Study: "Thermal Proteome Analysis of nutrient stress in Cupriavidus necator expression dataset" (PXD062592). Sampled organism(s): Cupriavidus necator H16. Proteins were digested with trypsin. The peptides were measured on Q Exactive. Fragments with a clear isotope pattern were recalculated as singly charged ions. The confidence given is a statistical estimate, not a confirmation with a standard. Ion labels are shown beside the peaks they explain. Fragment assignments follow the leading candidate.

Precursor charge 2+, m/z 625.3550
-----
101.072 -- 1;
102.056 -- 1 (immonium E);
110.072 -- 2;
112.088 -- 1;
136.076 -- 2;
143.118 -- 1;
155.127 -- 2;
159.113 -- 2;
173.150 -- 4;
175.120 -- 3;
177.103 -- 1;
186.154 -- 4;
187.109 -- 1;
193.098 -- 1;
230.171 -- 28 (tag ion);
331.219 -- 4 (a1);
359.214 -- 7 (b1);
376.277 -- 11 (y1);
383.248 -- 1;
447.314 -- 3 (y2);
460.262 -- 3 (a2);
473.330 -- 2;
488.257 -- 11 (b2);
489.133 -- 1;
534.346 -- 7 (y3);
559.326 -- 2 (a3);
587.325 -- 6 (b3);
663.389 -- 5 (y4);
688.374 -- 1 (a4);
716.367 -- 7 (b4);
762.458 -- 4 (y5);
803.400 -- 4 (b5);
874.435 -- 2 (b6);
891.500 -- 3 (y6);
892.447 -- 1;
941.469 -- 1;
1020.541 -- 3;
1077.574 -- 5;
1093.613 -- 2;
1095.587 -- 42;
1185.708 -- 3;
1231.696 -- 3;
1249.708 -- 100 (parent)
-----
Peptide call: (tmt)-EEVESAK(tmt) - 0.99
PTMs: a TMT 6/10/11-plex tag on the N-terminus and a TMT 6/10/11-plex tag on K7
Formula: C48[13C]8H94N10[15N]2O19
Bond coverage: 6 of 6
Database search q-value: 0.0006
Organism: Cupriavidus necator
Cleavage: one end was not made by the enzyme
Order not shown by the fragments: none